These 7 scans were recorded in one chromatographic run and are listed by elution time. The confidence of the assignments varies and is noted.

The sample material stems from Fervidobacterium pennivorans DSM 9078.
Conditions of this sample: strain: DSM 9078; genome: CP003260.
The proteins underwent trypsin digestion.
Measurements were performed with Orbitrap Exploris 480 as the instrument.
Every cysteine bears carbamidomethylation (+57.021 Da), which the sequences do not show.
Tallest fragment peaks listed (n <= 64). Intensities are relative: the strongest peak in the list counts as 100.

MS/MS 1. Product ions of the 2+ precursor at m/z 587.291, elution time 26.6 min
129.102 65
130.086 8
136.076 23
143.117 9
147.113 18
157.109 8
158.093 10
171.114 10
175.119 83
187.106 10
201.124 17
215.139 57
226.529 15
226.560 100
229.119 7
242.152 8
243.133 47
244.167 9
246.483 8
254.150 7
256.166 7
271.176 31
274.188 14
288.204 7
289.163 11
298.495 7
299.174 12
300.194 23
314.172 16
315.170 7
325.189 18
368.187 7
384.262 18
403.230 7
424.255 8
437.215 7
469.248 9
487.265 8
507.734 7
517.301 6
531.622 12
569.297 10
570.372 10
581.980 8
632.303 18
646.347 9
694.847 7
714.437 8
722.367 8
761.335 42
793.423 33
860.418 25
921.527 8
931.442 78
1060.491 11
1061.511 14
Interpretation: IEAVENDEVR - 0.99
Ion assignments:
129.102 65 ?
130.086 8 ?
136.076 23 ?
143.117 9 ?
147.113 18 ?
157.109 8 y1-H2O
158.093 10 y1-NH3
171.114 10 ?
175.119 83 y1
187.106 10 ?
201.124 17 ?
215.139 57 a2
226.529 15 ?
226.560 100 ?
229.119 7 ?
242.152 8 ?
243.133 47 b2
244.167 9 ?
246.483 8 ?
254.150 7 ?
256.166 7 ?
271.176 31 ?
274.188 14 y2
288.204 7 ?
289.163 11 ?
298.495 7 ?
299.174 12 ?
300.194 23 ?
314.172 16 b3
315.170 7 ?
325.189 18 ?
368.187 7 ?
384.262 18 ?
403.230 7 y3
424.255 8 ?
437.215 7 ?
469.248 9 ?
487.265 8 ?
507.734 7 ?
517.301 6 ?
531.622 12 ?
569.297 10 ?
570.372 10 ?
581.980 8 ?
632.303 18 y5
646.347 9 ?
694.847 7 ?
714.437 8 ?
722.367 8 ?
761.335 42 y6
793.423 33 ?
860.418 25 y7
921.527 8 ?
931.442 78 y8
1060.491 11 y9
1061.511 14 ?

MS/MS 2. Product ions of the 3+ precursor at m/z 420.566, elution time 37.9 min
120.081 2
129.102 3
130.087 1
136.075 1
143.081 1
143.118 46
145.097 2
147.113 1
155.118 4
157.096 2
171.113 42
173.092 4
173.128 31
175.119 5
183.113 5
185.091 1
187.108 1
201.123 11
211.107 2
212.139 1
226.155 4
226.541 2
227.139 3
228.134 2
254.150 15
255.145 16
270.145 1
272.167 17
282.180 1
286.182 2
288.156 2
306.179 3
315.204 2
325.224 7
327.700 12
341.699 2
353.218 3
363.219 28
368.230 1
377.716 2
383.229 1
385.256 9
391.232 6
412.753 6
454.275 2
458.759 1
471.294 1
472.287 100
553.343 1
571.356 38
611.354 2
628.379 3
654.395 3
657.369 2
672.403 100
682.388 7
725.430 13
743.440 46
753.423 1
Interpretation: not identified

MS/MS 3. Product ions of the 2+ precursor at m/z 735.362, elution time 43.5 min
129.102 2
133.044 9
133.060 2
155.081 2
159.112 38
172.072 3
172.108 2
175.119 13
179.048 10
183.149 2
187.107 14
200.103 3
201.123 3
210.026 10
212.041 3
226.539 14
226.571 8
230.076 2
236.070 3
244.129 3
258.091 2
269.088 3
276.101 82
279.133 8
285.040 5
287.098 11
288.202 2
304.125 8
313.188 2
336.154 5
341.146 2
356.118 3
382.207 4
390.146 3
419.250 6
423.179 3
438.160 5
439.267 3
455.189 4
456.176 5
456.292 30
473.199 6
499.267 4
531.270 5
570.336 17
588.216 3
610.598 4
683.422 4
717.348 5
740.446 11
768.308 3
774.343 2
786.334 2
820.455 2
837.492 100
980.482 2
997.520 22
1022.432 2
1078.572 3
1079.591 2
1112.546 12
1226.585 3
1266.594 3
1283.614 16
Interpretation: SVGNDCPGLNPAIR - 0.99
Ion assignments:
129.102 2 ?
133.044 9 imm C(cam)
133.060 2 ?
155.081 2 int(PG)
159.112 38 a2
172.072 3 int(GN)
172.108 2 ?
175.119 13 y1
179.048 10 ?
183.149 2 ?
187.107 14 b2
200.103 3 ?
201.123 3 ?
210.026 10 ?
212.041 3 ?
226.539 14 ?
226.571 8 ?
230.076 2 int(ND)
236.070 3 ?
244.129 3 b3
258.091 2 int(CP)
269.088 3 ?
276.101 82 ?
279.133 8 ?
285.040 5 ?
287.098 11 int(GND)
288.202 2 y2
304.125 8 ?
313.188 2 ?
336.154 5 ?
341.146 2 b4-NH3
356.118 3 ?
382.207 4 int(PGLN)
390.146 3 ?
419.250 6 y8²⁺
423.179 3 ?
438.160 5 ?
439.267 3 y4-NH3
455.189 4 b5-H2O
456.176 5 b5-NH3
456.292 30 y4
473.199 6 b5
499.267 4 y9²⁺
531.270 5 ?
570.336 17 y5
588.216 3 ?
610.598 4 ?
683.422 4 y6
717.348 5 ?
740.446 11 y7
768.308 3 ?
774.343 2 ?
786.334 2 ?
820.455 2 ?
837.492 100 y8
980.482 2 ?
997.520 22 y9
1022.432 2 ?
1078.572 3 ?
1079.591 2 ?
1112.546 12 y10
1226.585 3 y11
1266.594 3 y12-NH3
1283.614 16 y12

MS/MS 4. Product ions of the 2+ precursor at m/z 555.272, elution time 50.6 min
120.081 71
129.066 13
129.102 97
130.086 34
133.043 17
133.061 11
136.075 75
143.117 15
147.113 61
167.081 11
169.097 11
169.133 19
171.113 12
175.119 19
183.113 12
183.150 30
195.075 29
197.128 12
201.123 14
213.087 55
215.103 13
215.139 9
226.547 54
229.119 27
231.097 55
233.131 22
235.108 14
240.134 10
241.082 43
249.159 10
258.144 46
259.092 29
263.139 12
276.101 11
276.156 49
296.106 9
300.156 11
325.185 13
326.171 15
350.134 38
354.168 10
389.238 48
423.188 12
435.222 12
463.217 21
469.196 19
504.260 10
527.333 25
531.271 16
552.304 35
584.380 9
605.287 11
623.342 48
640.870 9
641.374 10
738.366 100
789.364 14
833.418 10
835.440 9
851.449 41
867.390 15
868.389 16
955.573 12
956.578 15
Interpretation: EELDAYIEK - 0.99
Ion assignments:
120.081 71 ?
129.066 13 ?
129.102 97 y1-H2O
130.086 34 y1-NH3
133.043 17 ?
133.061 11 ?
136.075 75 imm Y
143.117 15 ?
147.113 61 y1
167.081 11 ?
169.097 11 ?
169.133 19 ?
171.113 12 ?
175.119 19 ?
183.113 12 ?
183.150 30 ?
195.075 29 ?
197.128 12 ?
201.123 14 int(LD-CO)
213.087 55 ?
215.103 13 ?
215.139 9 ?
226.547 54 ?
229.119 27 int(LD)
231.097 55 a2
233.131 22 ?
235.108 14 int(AY)
240.134 10 ?
241.082 43 b2-H2O
249.159 10 ?
258.144 46 y2-H2O
259.092 29 b2
263.139 12 ?
276.101 11 ?
276.156 49 y2
296.106 9 ?
300.156 11 int(LDA)
325.185 13 ?
326.171 15 ?
350.134 38 int(DAY)
354.168 10 b3-H2O
389.238 48 y3
423.188 12 ?
435.222 12 ?
463.217 21 int(LDAY)
469.196 19 b4-H2O
504.260 10 ?
527.333 25 ?
531.271 16 ?
552.304 35 y4
584.380 9 ?
605.287 11 ?
623.342 48 y5
640.870 9 ?
641.374 10 ?
738.366 100 y6
789.364 14 ?
833.418 10 ?
835.440 9 ?
851.449 41 y7
867.390 15 ?
868.389 16 ?
955.573 12 ?
956.578 15 ?

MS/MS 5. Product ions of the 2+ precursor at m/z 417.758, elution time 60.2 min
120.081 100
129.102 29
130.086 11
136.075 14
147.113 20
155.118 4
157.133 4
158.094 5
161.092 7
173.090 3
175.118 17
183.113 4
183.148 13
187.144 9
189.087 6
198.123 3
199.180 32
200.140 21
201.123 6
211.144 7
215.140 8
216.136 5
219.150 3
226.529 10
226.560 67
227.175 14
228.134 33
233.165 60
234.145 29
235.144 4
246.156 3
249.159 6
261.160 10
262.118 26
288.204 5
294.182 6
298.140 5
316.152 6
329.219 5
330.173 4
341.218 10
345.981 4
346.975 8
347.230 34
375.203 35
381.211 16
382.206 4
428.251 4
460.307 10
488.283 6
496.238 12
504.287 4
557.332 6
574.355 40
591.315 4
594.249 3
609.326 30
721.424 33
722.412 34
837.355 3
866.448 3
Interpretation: LFNIISK - 0.99
Ion assignments:
120.081 100 imm F
129.102 29 y1-H2O
130.086 11 y1-NH3
136.075 14 ?
147.113 20 y1
155.118 4 ?
157.133 4 ?
158.094 5 ?
161.092 7 ?
173.090 3 ?
175.118 17 ?
183.113 4 int(IS-H2O)
183.148 13 ?
187.144 9 ?
189.087 6 ?
198.123 3 ?
199.180 32 int(II-CO)
200.140 21 int(NI-CO)
201.123 6 int(IS)
211.144 7 ?
215.140 8 ?
216.136 5 y2-H2O
219.150 3 ?
226.529 10 ?
226.560 67 ?
227.175 14 int(II)
228.134 33 int(NI)
233.165 60 a2
234.145 29 y2
235.144 4 ?
246.156 3 ?
249.159 6 ?
261.160 10 b2
262.118 26 int(FN)
288.204 5 ?
294.182 6 ?
298.140 5 ?
316.152 6 ?
329.219 5 y3-H2O
330.173 4 ?
341.218 10 int(NII)
345.981 4 ?
346.975 8 ?
347.230 34 y3
375.203 35 b3
381.211 16 ?
382.206 4 ?
428.251 4 int(NIIS)
460.307 10 ?
488.283 6 b4
496.238 12 ?
504.287 4 ?
557.332 6 y5-NH3
574.355 40 y5
591.315 4 ?
594.249 3 ?
609.326 30 ?
721.424 33 y6
722.412 34 ?
837.355 3 ?
866.448 3 ?

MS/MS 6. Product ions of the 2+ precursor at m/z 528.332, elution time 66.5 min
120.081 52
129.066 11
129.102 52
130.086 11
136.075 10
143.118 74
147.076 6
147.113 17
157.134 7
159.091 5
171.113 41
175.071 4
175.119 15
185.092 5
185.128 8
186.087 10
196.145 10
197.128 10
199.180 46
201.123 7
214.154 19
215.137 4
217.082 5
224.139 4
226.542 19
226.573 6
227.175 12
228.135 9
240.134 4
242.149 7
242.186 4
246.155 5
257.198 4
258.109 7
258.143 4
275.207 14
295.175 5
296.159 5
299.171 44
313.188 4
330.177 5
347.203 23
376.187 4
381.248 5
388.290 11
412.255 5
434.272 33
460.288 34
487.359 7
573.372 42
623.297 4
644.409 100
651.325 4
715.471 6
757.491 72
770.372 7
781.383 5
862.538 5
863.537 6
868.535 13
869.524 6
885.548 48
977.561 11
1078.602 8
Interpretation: AVQIALLTAR - 0.99
Ion assignments:
120.081 52 ?
129.066 11 ?
129.102 52 ?
130.086 11 ?
136.075 10 ?
143.118 74 a2
147.076 6 ?
147.113 17 ?
157.134 7 int(IA-CO)
159.091 5 ?
171.113 41 b2
175.071 4 ?
175.119 15 y1
185.092 5 ?
185.128 8 int(IA)
186.087 10 ?
196.145 10 ?
197.128 10 int(LT-H2O)
199.180 46 int(LL-CO)
201.123 7 ?
214.154 19 int(QI-CO)
215.137 4 int(LT)
217.082 5 ?
224.139 4 ?
226.542 19 ?
226.573 6 ?
227.175 12 int(LL)
228.135 9 int(VQ)
240.134 4 ?
242.149 7 int(QI)
242.186 4 ?
246.155 5 y2
257.198 4 ?
258.109 7 ?
258.143 4 ?
275.207 14 ?
295.175 5 ?
296.159 5 ?
299.171 44 b3
313.188 4 int(QIA)
330.177 5 y3-NH3
347.203 23 y3
376.187 4 ?
381.248 5 ?
388.290 11 ?
412.255 5 b4
434.272 33 y8-H2O²⁺
460.288 34 y4
487.359 7 ?
573.372 42 y5
623.297 4 ?
644.409 100 y6
651.325 4 ?
715.471 6 ?
757.491 72 y7
770.372 7 ?
781.383 5 ?
862.538 5 ?
863.537 6 b9-H2O
868.535 13 ?
869.524 6 ?
885.548 48 y8
977.561 11 ?
1078.602 8 ?

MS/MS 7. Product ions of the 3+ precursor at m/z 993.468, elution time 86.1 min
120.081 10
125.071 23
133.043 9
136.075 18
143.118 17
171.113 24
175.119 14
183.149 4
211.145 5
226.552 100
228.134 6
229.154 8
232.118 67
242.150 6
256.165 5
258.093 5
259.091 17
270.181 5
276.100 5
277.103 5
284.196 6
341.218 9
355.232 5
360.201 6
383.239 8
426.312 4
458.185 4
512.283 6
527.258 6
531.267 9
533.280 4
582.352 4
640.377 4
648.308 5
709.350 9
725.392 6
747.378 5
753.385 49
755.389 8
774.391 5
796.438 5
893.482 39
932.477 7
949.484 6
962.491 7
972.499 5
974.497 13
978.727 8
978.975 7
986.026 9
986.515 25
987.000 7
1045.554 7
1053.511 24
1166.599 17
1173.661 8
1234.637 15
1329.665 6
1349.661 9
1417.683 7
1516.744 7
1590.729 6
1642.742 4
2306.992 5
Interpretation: VAIGLLDCIECGSCTYICPANVEHVK - 0.90
Ion assignments:
120.081 10 ?
125.071 23 ?
133.043 9 imm C(cam)
136.075 18 imm Y
143.118 17 a2
171.113 24 b2
175.119 14 ?
183.149 4 ?
211.145 5 ?
226.552 100 ?
228.134 6 ?
229.154 8 y2-NH3
232.118 67 ?
242.150 6 int(AIG)
256.165 5 ?
258.093 5 ?
259.091 17 ?
270.181 5 ?
276.100 5 ?
277.103 5 ?
284.196 6 b3
341.218 9 b4
355.232 5 int(AIGL)
360.201 6 ?
383.239 8 y3
426.312 4 ?
458.185 4 ?
512.283 6 y4
527.258 6 y9²⁺
531.267 9 ?
533.280 4 ?
582.352 4 ?
640.377 4 ?
648.308 5 int(PANVEH)
709.350 9 ?
725.392 6 y6
747.378 5 ?
753.385 49 ?
755.389 8 ?
774.391 5 ?
796.438 5 y7
893.482 39 y8
932.477 7 ?
949.484 6 ?
962.491 7 ?
972.499 5 ?
974.497 13 ?
978.727 8 ?
978.975 7 ?
986.026 9 ?
986.515 25 ?
987.000 7 ?
1045.554 7 ?
1053.511 24 y9
1166.599 17 y10
1173.661 8 ?
1234.637 15 ?
1329.665 6 y11
1349.661 9 ?
1417.683 7 ?
1516.744 7 ?
1590.729 6 y13
1642.742 4 ?
2306.992 5 ?